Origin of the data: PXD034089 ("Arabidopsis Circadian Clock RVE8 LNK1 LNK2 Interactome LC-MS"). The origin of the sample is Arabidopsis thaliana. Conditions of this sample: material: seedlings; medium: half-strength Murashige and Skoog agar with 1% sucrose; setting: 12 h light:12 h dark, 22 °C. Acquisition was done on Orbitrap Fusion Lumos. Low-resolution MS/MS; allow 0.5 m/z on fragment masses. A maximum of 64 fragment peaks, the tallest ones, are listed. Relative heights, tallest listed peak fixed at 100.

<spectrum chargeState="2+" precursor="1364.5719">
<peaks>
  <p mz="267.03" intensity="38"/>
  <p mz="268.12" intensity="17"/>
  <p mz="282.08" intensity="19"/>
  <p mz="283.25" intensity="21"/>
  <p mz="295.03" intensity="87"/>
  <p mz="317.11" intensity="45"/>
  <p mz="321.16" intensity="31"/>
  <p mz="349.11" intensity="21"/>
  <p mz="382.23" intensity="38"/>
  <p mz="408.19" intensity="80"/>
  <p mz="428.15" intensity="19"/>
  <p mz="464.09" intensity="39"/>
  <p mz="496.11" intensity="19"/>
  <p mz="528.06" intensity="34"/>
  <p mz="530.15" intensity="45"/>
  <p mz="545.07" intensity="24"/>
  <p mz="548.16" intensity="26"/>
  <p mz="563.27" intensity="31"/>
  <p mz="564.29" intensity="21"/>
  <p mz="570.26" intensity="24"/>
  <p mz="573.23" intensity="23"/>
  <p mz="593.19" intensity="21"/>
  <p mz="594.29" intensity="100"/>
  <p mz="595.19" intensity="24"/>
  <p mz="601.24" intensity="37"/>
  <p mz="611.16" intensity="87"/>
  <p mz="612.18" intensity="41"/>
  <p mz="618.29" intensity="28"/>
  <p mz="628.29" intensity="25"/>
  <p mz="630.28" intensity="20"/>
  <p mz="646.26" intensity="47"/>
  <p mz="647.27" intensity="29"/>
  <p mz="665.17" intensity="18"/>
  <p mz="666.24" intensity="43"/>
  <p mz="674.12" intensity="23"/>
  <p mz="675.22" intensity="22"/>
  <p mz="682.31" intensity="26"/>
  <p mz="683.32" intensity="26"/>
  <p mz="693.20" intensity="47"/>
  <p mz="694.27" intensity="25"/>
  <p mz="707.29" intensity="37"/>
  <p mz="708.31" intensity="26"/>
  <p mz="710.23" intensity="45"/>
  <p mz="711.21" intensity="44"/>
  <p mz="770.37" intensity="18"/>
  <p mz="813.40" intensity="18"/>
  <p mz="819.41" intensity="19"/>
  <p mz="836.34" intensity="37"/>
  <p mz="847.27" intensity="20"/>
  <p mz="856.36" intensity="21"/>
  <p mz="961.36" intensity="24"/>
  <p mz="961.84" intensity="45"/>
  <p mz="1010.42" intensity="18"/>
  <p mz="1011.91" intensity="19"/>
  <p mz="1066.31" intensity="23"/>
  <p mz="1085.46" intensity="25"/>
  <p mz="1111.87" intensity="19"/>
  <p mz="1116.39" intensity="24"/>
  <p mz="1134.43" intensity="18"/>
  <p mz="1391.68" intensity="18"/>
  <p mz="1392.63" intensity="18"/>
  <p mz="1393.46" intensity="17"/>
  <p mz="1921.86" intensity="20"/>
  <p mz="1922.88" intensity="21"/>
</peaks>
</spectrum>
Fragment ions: 594.29 is y5, 295.03 is b2, 611.16 is b5, 408.19 is y4, 693.20 is b6-NH3, 710.23 is b6, 961.84 is y18++, 612.18 is b5 iso1, 267.03 is a2, 382.23 is b3, 707.29 is y6, 836.34 is y7, 321.16 is y3, 682.31 is a6, 694.27 is b6-NH3 iso1, 595.19 is y5 iso1, 593.19 is b5-H2O, 1922.88 is y18 iso1, 1921.86 is y18, 496.11 is b4, 819.41 is y7-NH3, 1010.42 is y20-H3PO4++ or y19++, 1134.43 is y11-H3PO4, 1392.63 is y14-H3PO4 iso1, 1391.68 is y14-H3PO4
Matches:
#1 M[Oxidation]FSNDVPIFGDGSLS[Phospho]GGDELWSSSK (65%)
#2 M[Oxidation]FSNDVPIFGDGS[Phospho]LSGGDELWSSSK (30%)
The peaks do not settle the modification site.
Precursor neutral mass: 2727.129 Da